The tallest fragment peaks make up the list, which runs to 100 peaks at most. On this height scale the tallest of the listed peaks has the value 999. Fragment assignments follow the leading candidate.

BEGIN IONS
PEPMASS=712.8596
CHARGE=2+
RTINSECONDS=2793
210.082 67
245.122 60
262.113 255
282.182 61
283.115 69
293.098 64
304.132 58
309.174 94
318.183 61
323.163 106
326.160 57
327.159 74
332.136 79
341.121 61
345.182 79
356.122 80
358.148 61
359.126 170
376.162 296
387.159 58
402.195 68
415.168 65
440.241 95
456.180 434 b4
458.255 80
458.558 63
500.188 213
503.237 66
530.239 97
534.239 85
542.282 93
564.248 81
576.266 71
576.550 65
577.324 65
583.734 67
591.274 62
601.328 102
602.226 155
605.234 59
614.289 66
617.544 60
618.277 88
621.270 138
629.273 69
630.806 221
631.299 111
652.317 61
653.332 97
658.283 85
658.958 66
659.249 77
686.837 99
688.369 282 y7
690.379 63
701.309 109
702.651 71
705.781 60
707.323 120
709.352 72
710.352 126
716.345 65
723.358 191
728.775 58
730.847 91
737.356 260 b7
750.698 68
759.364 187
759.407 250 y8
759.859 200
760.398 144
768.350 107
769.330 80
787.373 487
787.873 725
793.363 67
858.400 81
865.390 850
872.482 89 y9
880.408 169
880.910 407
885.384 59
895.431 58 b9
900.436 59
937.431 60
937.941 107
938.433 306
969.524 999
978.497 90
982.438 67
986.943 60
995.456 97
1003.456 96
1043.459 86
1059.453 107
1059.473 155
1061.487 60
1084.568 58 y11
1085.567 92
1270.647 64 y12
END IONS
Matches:
#1 GPWDPLASAAGVQR: strong, 90%
Modified residues: none
Formula: C63H97N19O19
Precursor mass error: -11.3 ppm
Explained intensity: 11%
Backbone bonds with an ion: 7 of 13
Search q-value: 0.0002
Measured neutral mass: 1423.705 Da
Peptide ends: one end was not made by the enzyme

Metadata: Recorded for this sample: organism: Macaca fascicularis; material: sperm. Peptides were generated by digestion with trypsin. Data were collected on timsTOF Pro.